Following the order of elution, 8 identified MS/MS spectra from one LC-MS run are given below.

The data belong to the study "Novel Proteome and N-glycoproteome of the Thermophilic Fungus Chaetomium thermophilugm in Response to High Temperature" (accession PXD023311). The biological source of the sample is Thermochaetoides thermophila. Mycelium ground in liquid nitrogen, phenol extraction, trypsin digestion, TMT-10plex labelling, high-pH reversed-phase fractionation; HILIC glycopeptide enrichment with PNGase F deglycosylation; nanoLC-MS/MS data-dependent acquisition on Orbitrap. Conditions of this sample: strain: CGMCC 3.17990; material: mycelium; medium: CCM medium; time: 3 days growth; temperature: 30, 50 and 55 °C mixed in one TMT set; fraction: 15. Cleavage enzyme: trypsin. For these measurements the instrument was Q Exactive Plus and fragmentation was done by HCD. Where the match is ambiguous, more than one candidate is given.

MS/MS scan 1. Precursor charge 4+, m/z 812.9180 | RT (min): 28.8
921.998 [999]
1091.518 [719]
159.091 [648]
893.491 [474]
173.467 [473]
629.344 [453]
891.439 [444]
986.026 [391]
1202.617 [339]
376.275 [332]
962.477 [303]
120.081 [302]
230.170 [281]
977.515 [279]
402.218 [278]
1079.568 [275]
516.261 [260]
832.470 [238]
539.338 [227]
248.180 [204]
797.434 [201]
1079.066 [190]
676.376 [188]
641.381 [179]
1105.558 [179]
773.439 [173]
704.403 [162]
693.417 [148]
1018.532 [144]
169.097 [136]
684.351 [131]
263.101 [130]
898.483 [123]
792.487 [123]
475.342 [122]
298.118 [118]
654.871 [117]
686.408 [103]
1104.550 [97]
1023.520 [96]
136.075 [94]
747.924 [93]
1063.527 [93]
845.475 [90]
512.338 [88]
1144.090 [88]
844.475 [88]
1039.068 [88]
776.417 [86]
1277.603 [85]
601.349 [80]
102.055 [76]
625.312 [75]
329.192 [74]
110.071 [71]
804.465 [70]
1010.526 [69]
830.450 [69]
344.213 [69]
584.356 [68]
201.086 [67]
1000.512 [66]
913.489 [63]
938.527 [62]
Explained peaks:
y3 329.192
y6 676.376
y8 832.470
y10 1018.532
y11 1105.558
y12 1202.617
y15++ 893.491
y16++ 921.998
y17++ 986.026
y18++ 1079.066
b2 402.218
b3 516.261
b4 629.344
b5 776.417
b6 891.439
b7 962.477
b8 1091.518
b9 1277.603
b14++ 1023.520
y10-H2O 1000.512
y16-NH3++ 913.489
y17-NH3++ 977.515
b15-NH3++ 1063.527
a4 601.349
internal-AE 201.086
internal-FD 263.101
internal-GPK[TMT6plex] 512.338
internal-PK[TMT6plex]E 584.356
internal-GPK[TMT6plex]E 641.381
imm E 102.055
imm F 120.081
imm Y 136.075
imm W 159.091
cleaved tag 230.170
y18++ iso1 1079.568
Peptide call: [TMT6plex]-GN[Deamidated]NIFDAEWQGPK[TMT6plex]EPSGEGVYALGPR with an M+1 precursor [fairly high, 85%]
Modifications: a TMT 6/10/11-plex tag on the N-terminus, deamidation on N2 and a TMT 6/10/11-plex tag on K13
Molecular formula: C140[13C]8H221N35[15N]2O45
Organism: Chaetomium thermophilum
Order not fixed by the main ion series: G1-N2, P12-E14, G17-E18, G19-V20, Y21-L23, G24-R26

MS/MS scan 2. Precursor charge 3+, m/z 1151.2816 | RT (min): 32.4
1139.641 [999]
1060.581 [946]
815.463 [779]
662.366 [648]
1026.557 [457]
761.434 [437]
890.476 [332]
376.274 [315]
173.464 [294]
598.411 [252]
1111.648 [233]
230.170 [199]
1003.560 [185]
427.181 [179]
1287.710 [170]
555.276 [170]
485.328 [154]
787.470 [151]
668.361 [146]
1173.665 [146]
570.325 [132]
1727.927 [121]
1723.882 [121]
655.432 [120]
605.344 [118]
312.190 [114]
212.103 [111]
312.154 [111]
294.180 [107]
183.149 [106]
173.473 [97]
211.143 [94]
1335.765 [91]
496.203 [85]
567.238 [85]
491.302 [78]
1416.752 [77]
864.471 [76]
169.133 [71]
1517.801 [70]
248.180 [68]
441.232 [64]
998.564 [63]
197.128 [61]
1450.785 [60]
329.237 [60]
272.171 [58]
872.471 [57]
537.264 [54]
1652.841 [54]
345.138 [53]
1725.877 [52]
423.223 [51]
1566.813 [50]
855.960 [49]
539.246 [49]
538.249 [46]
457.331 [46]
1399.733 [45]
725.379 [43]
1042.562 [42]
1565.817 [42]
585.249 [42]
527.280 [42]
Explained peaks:
y1 376.274
y2 491.302
y3 605.344
y4 662.366
y5 761.434
y6 890.476
y7 1003.560
y8 1060.581
y9 1173.665
y10 1287.710
y11 1416.752
y12 1517.801
y14 1727.927
y14++ 864.471
b1 329.237
b3 485.328
b4 598.411
b5 655.432
b6 815.463
b8 1026.557
b9 1139.641
b11 1335.765
b12 1450.785
b13 1565.817
b14 1652.841
b15 1723.882
y6-H2O 872.471
y8-H2O 1042.562
y11-NH3 1399.733
y14-NH3++ 855.960
a3 457.331
a6 787.470
a8 998.564
a9 1111.648
internal-PV-CO 169.133
internal-LP-CO 183.149
internal-PV 197.128
internal-LP 211.143
internal-PN 212.103
internal-PLT-H2O 294.180
internal-PVD 312.154
internal-PLT 312.190
internal-TEN 345.138
internal-PVDD 427.181
internal-PLTE 441.232
internal-PLTEN 555.276
internal-PVDDSA 585.249
internal-PLTENI 668.361
cleaved tag 230.170
b13 iso1 1566.813
Peptide call: [TMT6plex]-VGVLGC[Carbamidomethyl]PNLPVDDSAPLTENIGLEVGNDK[TMT6plex] with an M+1 precursor [high, 99%]
Modifications: a TMT 6/10/11-plex tag on the N-terminus, carbamidomethylation on C6 and a TMT 6/10/11-plex tag on K29
Molecular formula: C144[13C]8H250N36[15N]2O50S
Organism: Chaetomium thermophilum
Order not fixed by the main ion series: G2-V3, P7-N8, P10-V11, P16-L17

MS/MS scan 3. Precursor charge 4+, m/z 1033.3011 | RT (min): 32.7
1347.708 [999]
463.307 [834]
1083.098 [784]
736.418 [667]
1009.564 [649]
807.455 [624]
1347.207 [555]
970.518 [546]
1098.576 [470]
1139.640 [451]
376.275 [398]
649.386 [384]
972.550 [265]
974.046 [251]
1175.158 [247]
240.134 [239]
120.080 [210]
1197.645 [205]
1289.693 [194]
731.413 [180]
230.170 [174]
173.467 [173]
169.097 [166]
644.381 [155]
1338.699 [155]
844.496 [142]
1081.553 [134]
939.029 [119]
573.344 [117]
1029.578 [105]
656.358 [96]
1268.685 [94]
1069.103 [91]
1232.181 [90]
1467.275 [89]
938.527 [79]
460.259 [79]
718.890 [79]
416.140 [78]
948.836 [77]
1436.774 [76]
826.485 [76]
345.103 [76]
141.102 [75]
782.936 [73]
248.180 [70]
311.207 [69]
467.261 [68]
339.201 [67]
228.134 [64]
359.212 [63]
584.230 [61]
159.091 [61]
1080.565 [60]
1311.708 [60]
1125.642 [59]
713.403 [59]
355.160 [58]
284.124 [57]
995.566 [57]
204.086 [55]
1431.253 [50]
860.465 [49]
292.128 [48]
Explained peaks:
y1 376.275
y2 463.307
y3 649.386
y4 736.418
y5 807.455
y6 970.518
y7 1098.576
y8 1197.645
y9 1268.685
y11 1436.774
y11++ 718.890
b1 359.212
b2 460.259
b3 573.344
b4 644.381
b5 731.413
b6 844.496
b7 972.550
b8 1029.578
b11 1311.708
b13++ 782.936
b16++ 938.527
b17++ 974.046
b18++ 1009.564
b19++ 1083.098
b20++ 1139.640
b21++ 1175.158
b22++ 1232.181
b23++ 1289.693
b24++ 1347.207
b26++ 1431.253
y7-H2O 1080.565
y7-NH3 1081.553
b5-H2O 713.403
b6-H2O 826.485
b24-NH3++ 1338.699
internal-AP-CO 141.102
internal-AP 169.097
internal-VQ 228.134
internal-PAA 240.134
internal-DPA 284.124
internal-QY 292.128
internal-PAAV 339.201
internal-NDD 345.103
internal-DPAA 355.160
internal-ANDD 416.140
internal-PAAVQ 467.261
imm F 120.080
imm W 159.091
cleaved tag 230.170
b16++ iso1 939.029
b24++ iso1 1347.708
Peptide call: [TMT6plex]-ETLASIQGPNAPRPTLAAFLANDDPAAVQYASWSK[TMT6plex] with an M+1 precursor [high, 99%]
Modifications: a TMT 6/10/11-plex tag on the N-terminus and a TMT 6/10/11-plex tag on K35
Molecular formula: C180[13C]8H292N46[15N]2O56
Organism: Chaetomium thermophilum
Order not fixed by the main ion series: P9-A11, P12-R13, P14-L16, P25-A26

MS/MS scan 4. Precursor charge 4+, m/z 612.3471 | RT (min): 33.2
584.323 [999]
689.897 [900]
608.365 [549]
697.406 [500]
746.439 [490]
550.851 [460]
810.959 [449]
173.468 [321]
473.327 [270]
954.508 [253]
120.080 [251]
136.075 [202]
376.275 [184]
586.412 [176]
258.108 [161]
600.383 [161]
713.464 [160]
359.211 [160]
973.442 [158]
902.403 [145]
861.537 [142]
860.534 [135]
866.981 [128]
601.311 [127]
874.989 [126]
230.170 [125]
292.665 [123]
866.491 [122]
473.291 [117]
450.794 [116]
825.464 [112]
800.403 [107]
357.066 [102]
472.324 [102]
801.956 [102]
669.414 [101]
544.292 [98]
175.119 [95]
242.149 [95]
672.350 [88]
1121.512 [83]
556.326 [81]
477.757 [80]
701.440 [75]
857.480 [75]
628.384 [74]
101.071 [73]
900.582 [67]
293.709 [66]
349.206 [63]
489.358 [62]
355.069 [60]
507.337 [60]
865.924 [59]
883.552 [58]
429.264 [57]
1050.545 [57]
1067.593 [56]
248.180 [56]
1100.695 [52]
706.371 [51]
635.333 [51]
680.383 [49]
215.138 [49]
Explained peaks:
y1 376.275
y2 473.327
y6 900.582
y6++ 450.794
y7++ 507.337
y8 1100.695
y8++ 550.851
y9++ 608.365
y10++ 689.897
y11++ 746.439
y12++ 810.959
y13++ 874.989
b1 359.211
b3 584.323
b4 697.406
b5 825.464
b6 954.508
b7 1067.593
y6-NH3 883.552
y12-H2O++ 801.956
b4-NH3 680.383
a3 556.326
a4 669.414
internal-QI 242.149
internal-QE 258.108
imm Q 101.071
imm Y 136.075
cleaved tag 230.170
Peptide call: [TMT6plex]-EPQIQELYDSISALRPK[TMT6plex] with an M+1 precursor [high, 98%]
Modifications: a TMT 6/10/11-plex tag on the N-terminus and a TMT 6/10/11-plex tag on K17
Molecular formula: C104[13C]8H183N25[15N]2O33
Organism: Chaetomium thermophilum
Order not fixed by the main ion series: P2-Q3, S12-R15

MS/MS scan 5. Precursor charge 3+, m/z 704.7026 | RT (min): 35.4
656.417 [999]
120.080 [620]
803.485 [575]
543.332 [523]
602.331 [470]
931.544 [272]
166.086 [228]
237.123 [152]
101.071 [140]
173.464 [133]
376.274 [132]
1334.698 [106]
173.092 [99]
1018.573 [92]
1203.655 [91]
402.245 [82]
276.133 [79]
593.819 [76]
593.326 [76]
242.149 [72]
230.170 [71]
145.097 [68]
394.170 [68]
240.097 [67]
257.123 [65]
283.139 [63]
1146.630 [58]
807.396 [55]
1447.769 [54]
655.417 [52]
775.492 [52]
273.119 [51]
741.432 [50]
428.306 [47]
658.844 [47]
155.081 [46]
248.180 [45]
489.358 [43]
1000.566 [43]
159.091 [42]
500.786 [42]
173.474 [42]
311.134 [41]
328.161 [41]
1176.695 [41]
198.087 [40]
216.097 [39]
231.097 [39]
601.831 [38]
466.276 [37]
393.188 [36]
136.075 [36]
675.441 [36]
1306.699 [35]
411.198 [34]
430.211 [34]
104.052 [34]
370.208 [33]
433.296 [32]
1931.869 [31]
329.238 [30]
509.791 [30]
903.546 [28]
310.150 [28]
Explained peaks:
y1 166.086
y2 237.123
b1 329.238
b2 428.306
b3 543.332
b4 656.417
b5 803.485
b6 931.544
b7 1018.573
b8 1146.630
b9 1203.655
b10 1334.698
b11 1447.769
b7-H2O 1000.566
a5 775.492
a6 903.546
a10 1306.699
internal-AT-CO 145.097
internal-AT-H2O 155.081
internal-AT 173.092
internal-QS-H2O 198.087
internal-QS 216.097
internal-IQ 242.149
internal-QQ 257.123
internal-SQG 273.119
internal-FQ 276.133
internal-QQA 328.161
internal-IQQ 370.208
internal-QGMI 430.211
imm Q 101.071
imm M 104.052
imm F 120.080
cleaved tag 230.170
Peptide call: [TMT6plex]-VVDIFQSQGMIQQATAF [high, 99%]
Modifications: a TMT 6/10/11-plex tag on the N-terminus
Molecular formula: C92[13C]4H151N22[15N]O28S
Precursor mass error: -3.0 ppm
Organism: Chaetomium thermophilum
Order not fixed by the main ion series: Q12-T15

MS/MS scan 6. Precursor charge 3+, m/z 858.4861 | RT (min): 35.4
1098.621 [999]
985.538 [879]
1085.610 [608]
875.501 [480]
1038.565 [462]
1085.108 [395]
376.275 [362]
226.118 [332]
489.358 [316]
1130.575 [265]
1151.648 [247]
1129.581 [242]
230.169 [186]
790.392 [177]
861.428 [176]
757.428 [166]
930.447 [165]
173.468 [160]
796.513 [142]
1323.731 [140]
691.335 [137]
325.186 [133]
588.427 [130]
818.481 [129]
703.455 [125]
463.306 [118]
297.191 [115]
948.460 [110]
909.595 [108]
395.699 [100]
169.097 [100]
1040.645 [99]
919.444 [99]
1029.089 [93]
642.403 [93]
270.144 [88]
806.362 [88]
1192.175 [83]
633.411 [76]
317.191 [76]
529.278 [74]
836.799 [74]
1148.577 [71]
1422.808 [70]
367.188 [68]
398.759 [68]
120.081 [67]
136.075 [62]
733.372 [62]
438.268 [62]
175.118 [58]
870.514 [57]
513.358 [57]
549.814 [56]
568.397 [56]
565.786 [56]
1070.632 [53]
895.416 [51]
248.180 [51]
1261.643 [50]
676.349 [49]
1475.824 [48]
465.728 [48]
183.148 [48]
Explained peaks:
y1 376.275
y2 489.358
y3 588.427
y4 703.455
y5 818.481
y6 875.501
y7 1038.565
y8 1151.648
y12 1475.824
b3 513.358
b4 642.403
b5 757.428
b6 870.514
b7 985.538
b8 1098.621
b11 1323.731
b12 1422.808
a8 1070.632
internal-PA 169.097
internal-PAG 226.118
internal-PAGV 325.186
internal-PAGVI 438.268
imm Y 136.075
cleaved tag 230.169
Peptide call: [TMT6plex]-GILEDLN[Deamidated]LPAGVIYGDDVLK[TMT6plex] [high, 99%]
Modifications: a TMT 6/10/11-plex tag on the N-terminus, deamidation on N7 and a TMT 6/10/11-plex tag on K20
Molecular formula: C112[13C]8H195N23[15N]2O36
Precursor mass error: -1.6 ppm
Organism: Chaetomium thermophilum
Order not fixed by the main ion series: G1-L3, P9-G11

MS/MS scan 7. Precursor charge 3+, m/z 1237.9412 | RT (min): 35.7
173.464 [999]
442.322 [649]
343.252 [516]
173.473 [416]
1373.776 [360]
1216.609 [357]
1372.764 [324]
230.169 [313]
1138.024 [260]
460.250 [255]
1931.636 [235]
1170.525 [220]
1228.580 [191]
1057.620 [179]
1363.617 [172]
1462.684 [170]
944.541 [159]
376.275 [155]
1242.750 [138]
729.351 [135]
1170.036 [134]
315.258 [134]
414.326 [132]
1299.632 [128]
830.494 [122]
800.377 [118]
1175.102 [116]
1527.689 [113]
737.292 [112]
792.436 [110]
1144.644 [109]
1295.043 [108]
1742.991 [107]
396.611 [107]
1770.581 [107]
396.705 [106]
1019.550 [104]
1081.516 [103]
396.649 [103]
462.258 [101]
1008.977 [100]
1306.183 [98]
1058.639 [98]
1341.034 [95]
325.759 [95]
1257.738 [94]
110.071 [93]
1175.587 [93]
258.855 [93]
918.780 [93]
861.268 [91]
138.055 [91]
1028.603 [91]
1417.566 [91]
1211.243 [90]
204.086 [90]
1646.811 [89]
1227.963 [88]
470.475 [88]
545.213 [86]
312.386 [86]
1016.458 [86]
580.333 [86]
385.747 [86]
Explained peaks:
y1 376.275
y3 580.333
y9 1363.617
y17++ 1170.036
b1 343.252
b2 442.322
b5 830.494
b6 944.541
b7 1057.620
b8 1144.644
b9 1257.738
b10 1372.764
y7-CH4SO 1081.516
y8-CH4SO 1228.580
y10-CH4SO 1462.684
y17-CH4SO++ 1138.024
a1 315.258
a2 414.326
imm H 110.071
cleaved tag 230.169
b10 iso1 1373.776
Peptide call: [TMT6plex]-IVPYQNLSLDPATC[Carbamidomethyl]VFHYAFEC[Carbamidomethyl]FEGM[Oxidation]K[TMT6plex] with an M+1 precursor [fairly high, 90%]
Modifications: a TMT 6/10/11-plex tag on the N-terminus, carbamidomethylation on C14, carbamidomethylation on C22, oxidation on M26 and a TMT 6/10/11-plex tag on K27
Molecular formula: C164[13C]8H254N36[15N]2O47S3
Organism: Chaetomium thermophilum
Order not fixed by the main ion series: P3-Q5, P11-Y18, A19-E24, G25-M26

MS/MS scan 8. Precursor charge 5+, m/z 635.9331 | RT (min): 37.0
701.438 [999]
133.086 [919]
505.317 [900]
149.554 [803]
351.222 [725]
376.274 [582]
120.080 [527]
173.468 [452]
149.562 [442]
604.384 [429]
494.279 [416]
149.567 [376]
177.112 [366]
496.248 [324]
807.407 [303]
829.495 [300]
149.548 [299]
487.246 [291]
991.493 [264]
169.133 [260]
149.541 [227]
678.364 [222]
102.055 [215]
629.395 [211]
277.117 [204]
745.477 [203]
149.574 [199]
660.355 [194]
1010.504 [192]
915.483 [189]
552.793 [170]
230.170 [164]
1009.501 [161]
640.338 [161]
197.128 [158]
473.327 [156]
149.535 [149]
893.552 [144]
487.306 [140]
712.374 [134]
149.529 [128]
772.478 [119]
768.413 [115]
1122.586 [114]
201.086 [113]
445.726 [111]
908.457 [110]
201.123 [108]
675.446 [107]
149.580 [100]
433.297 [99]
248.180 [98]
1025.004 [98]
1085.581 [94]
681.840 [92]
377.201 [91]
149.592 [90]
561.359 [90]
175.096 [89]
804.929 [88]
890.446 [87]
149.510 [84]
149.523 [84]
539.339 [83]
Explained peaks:
y1 376.274
y2 505.317
y3 604.384
y4 701.438
y4++ 351.222
y5 772.478
y6 829.495
y10++ 640.338
b2 494.279
b4 678.364
b5 807.407
b6 908.457
b7 1009.501
b8 1122.586
y2-H2O 487.306
b4-H2O 660.355
b6-H2O 890.446
b7-H2O 991.493
internal-PV-CO 169.133
internal-PV 197.128
internal-AE 201.086
internal-SI 201.123
internal-FE 277.117
imm E 102.055
imm F 120.080
cleaved tag 230.170
b7 iso1 1010.504
Peptide call: [TMT6plex]-TYPSETTLFEVAQSIEAEVGAPVEK[TMT6plex] and a sodium ion in place of a proton (+21.982 Da), position not fixed by the fragments [fairly high, 90%]
Organism: Chaetomium thermophilum